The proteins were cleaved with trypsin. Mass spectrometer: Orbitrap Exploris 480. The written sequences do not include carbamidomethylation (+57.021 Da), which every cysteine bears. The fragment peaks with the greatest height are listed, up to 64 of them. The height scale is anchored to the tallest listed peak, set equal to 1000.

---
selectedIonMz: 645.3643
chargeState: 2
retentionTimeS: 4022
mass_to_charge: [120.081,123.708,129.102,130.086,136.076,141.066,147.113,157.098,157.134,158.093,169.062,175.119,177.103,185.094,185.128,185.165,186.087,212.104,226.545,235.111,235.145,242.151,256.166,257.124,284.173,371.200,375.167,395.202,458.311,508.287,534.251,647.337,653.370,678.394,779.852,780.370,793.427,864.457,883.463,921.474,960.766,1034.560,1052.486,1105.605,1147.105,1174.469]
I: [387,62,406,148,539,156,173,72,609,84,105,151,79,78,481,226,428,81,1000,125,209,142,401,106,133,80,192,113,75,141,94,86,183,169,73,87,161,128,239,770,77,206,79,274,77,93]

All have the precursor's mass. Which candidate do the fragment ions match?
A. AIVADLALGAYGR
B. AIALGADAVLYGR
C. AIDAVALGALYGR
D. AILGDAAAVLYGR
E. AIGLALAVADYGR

Result: B, AIALGADAVLYGR. Ion types: b and y; matched: 4 for A, 11 for B, 5 for C, 6 for D and 6 for E.

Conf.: 99%
Marked peaks: 136.08: imm. Y, 157.13: a2, 158.09: y1-17, 175.12: y1, 185.13: b2, 242.15: ALG internal, 256.17: b3, 395.20: y3, 508.29: y4, 678.39: y6, 793.43: y7, 864.46: y8, 921.47: y9, 1034.56: y10, 1105.61: y11